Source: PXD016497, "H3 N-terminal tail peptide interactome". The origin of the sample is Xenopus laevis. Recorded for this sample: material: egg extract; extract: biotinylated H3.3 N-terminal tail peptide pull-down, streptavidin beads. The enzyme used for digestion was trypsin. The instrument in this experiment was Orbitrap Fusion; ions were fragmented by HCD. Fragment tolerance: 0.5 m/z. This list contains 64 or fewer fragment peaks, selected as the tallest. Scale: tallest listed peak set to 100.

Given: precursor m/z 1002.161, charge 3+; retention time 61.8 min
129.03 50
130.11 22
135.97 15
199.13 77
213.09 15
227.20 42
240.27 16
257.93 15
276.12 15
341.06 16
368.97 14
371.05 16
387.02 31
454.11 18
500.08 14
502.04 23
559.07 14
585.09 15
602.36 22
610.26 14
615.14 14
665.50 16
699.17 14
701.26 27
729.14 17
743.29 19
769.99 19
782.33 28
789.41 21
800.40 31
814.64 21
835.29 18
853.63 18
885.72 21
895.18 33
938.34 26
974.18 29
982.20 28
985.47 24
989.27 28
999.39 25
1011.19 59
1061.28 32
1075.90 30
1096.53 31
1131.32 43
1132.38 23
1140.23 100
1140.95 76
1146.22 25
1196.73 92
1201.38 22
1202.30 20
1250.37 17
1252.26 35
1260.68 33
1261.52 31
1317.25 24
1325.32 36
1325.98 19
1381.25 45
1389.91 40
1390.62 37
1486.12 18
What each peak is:
1140.23 y_19^2
1196.73 y_20^2
199.13 a_2
1011.19 y_17^2
129.03 y_1-H2O
227.20 b_2
1389.91 y_23^2
1325.32 y_22^2
1260.68 y_21^2
1075.90 y_18^2
789.41 y_13^2
853.63 y_14^2
Call: LLEEQIEEGEEQLKAQNEESREFVK
How sure: fairly high, 90%
Matched intensity: 33%
Bond coverage: 9 of 24
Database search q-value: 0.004
Protein: PX domain-containing protein (XELAEV_18044348mg, A0A974BYJ3)
Taxon: Xenopus laevis
Precursor neutral mass: 3003.461 Da
Residues the ladder does not order: G9-E11, L13-K25